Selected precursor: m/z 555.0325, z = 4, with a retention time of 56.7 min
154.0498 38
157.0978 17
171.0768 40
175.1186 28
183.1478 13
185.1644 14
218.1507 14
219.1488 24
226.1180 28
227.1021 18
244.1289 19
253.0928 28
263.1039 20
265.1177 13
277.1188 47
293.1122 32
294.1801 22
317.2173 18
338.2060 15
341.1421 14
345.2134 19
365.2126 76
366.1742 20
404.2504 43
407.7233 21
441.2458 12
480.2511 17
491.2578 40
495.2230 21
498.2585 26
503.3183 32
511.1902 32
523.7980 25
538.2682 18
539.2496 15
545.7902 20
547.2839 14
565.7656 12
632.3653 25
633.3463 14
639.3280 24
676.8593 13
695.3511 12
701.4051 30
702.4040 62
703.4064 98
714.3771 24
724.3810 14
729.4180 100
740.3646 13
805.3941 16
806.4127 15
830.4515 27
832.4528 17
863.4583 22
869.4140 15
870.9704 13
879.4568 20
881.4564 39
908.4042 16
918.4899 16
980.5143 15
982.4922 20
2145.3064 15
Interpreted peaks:
| m/z | ion |
|---|---|
| 171.08 | b2-CH4SO |
| 226.12 | int VSG-H2O |
| 244.13 | int VSG |
| 317.22 | y3 |
| 365.21 | y7^2 |
| 404.25 | y4 |
| 480.25 | y9^2 |
| 503.32 | y5 |
| 565.77 | b10^2 |
| 632.37 | y6 |
| 714.38 | y13^2 |
| 729.42 | y7 |
| 806.41 | y15^2 |
| 830.45 | y8 |
| 869.41 | b8-H2O |
What it could be:
1. SM[Oxidation]KDKPSPQDKETPEVSGLK (0.99)
PTMs: oxidation on M2
Elemental formula: C93H157N25O35S
Calculated mass: 2216.0995 Da
Explained intensity: 30%
Backbone bonds with an ion: 10 of 19
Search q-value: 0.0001
Residues the ladder does not order: S1-K5, P6-S7, P8-D10, G18-K20

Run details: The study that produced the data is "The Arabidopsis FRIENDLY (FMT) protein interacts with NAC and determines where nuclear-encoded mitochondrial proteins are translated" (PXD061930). In terms of species, the sample is from Arabidopsis thaliana. The sample: material: seedlings; time: 8 days growth, 6 h biotin labelling; medium: liquid medium; extract: streptavidin-purified biotinylated proteins, on-bead trypsin digest. For digestion, trypsin was used. The measurements were made on Q Exactive Plus.